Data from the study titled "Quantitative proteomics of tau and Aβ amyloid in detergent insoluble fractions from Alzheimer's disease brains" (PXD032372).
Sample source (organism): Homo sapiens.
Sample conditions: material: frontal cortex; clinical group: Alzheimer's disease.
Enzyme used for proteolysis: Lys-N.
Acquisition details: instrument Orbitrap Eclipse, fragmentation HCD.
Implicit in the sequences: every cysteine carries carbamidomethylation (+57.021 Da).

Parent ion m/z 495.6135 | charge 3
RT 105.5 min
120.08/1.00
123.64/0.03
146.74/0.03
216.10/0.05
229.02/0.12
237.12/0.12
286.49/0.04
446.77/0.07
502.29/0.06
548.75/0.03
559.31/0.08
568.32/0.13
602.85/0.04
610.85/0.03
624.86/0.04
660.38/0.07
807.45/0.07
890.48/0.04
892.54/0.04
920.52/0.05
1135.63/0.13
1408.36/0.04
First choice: KRFLDFITNIFA
Conf.: probable, 90%
Monoisotopic mass: 1483.8187 Da; Error: -0.0 ppm; Explained intensity: 80%; Organism: Homo sapiens; Precursor neutral mass: 1483.819 Da; Stretches of unproven order: K1-D5, T8-N9, F11-A12
Annotation:
120.08/1.00 "immonium F"
123.64/0.03 "?"
146.74/0.03 "?"
216.10/0.05 "internal TN"
229.02/0.12 "?"
237.12/0.12 "y2"
286.49/0.04 "?"
446.77/0.07 "?"
502.29/0.06 "b8-H2O^2"
548.75/0.03 "?"
559.31/0.08 "b9-H2O^2"
568.32/0.13 "b9^2"
602.85/0.04 "?"
610.85/0.03 "?"
624.86/0.04 "b10^2"
660.38/0.07 "b5"
807.45/0.07 "b6"
890.48/0.04 "?"
892.54/0.04 "a7"
920.52/0.05 "b7"
1135.63/0.13 "b9"
1408.36/0.04 "?"